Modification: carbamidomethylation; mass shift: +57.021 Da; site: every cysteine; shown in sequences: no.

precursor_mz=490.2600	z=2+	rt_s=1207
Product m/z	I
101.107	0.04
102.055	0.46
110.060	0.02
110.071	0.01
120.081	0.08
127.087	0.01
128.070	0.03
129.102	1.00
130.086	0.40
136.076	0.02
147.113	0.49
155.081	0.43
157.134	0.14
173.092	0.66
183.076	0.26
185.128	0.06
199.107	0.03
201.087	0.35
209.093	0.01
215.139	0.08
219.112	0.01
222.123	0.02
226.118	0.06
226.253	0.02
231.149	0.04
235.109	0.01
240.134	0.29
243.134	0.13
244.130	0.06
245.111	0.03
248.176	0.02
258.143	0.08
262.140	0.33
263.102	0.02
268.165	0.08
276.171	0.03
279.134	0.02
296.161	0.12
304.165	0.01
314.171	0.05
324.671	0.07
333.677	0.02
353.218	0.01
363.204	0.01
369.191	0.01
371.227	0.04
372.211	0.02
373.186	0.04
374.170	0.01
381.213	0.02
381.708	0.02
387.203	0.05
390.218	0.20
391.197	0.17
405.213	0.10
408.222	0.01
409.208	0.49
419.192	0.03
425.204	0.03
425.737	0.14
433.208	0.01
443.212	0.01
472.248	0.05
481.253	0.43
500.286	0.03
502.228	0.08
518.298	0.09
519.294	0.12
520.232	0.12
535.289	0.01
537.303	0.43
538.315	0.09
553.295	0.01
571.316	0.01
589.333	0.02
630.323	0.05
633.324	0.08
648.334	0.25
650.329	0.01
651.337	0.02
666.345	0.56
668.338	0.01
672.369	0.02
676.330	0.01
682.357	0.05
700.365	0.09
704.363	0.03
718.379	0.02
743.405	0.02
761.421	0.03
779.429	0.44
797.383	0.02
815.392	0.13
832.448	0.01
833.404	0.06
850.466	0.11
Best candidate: EALEKFDK
Est. probability: 99%
Mods: none
Formula: C44H70N10O15
Explained intensity: 84%
Protein's organism: Bos taurus
Measured neutral mass: 978.505 Da
Peak assignments: 147.113: y1 +K; 262.140: y2 +D; 409.208: y3 +F; 537.303: y4 +K; 666.345: y5 +E; 333.677: y5++; 779.429: y6 +L; 390.218: y6++; 850.466: y7 +A; 425.737: y7++; 201.087: b2 +EA; 314.171: b3 +L; 443.212: b4 +E; 718.379: b6 +KF; 833.404: b7 +D; 129.102: y1-H2O; 130.086: y1-NH3; 244.130: y2-H2O; 245.111: y2-NH3; 391.197: y3-H2O; 519.294: y4-H2O; 648.334: y5-H2O; 324.671: y5-H2O++; 761.421: y6-H2O; 381.213: y6-H2O++; 381.708: y6-NH3++; 183.076: b2-H2O; 296.161: b3-H2O; 425.204: b4-H2O; 553.295: b5-H2O; 700.365: b6-H2O; 815.392: b7-H2O; 102.055: a1; 173.092: a2; 481.253: p-H2O++; 157.134: internal AL-CO; 185.128: internal AL; 215.139: internal LE-CO; 235.109: internal FD-CO; 240.134: internal EK-H2O; 243.134: internal LE; 248.176: internal KF-CO; 258.143: internal EK; 263.102: internal FD; 276.171: internal KF; 353.218: internal LEK-H2O; 371.227: internal LEK; 387.203: internal EKF-H2O; 405.213: internal EKF; 518.298: internal LEKF; 101.107: immonium K; 120.081: immonium F

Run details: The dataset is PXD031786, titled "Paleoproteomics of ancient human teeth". Species sampled: Homo sapiens. Recorded for this sample: material: ancient tooth. Proteolysis was carried out with trypsin. Acquisition instrument: Orbitrap Exploris 480.